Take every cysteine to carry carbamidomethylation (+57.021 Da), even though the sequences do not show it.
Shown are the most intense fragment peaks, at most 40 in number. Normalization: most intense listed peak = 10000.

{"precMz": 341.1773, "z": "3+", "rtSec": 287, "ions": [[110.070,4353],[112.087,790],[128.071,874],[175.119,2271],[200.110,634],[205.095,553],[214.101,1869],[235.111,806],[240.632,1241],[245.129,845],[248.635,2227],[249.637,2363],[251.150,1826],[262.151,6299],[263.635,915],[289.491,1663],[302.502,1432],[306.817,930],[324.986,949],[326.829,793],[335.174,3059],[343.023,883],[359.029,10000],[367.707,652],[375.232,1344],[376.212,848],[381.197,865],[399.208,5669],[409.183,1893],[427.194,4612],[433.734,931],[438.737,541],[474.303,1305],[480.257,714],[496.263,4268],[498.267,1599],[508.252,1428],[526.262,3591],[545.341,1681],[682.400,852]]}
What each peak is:
110.070 immonium H
112.087 immonium R-NH3
128.071 a1
175.119 y1
200.110 y3²⁺
205.095 b3-H2O²⁺
214.101 b3²⁺
248.635 y4²⁺
251.150 y6³⁺
262.151 y2
263.635 b4²⁺
289.491 y7³⁺
335.174 prec-H2O³⁺
367.707 y6-NH3²⁺
381.197 y3-H2O
399.208 y3
409.183 b3-H2O
427.194 b3
433.734 y7²⁺
496.263 y4
498.267 a4
508.252 b4-H2O
526.262 b4
Plausible peptides:
1. [Delta:H(2)C(2)]-EDRVPHSR	fairly high, 90%
Mods: an acetaldehyde adduct on the N-terminus
Monoisotopic mass: 1020.5101 Da
Precursor error: -0.0 ppm
Share of listed intensity explained: 66%
Bond coverage: 7 of 7
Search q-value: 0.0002
Source protein: Fibronectin (FN1, P02751)

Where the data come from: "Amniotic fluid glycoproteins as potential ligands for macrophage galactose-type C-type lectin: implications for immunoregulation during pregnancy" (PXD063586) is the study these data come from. Species: Homo sapiens. Conditions of this sample: material: amniotic fluid. The proteins had been digested by trypsin. Instrument: Orbitrap Exploris 480.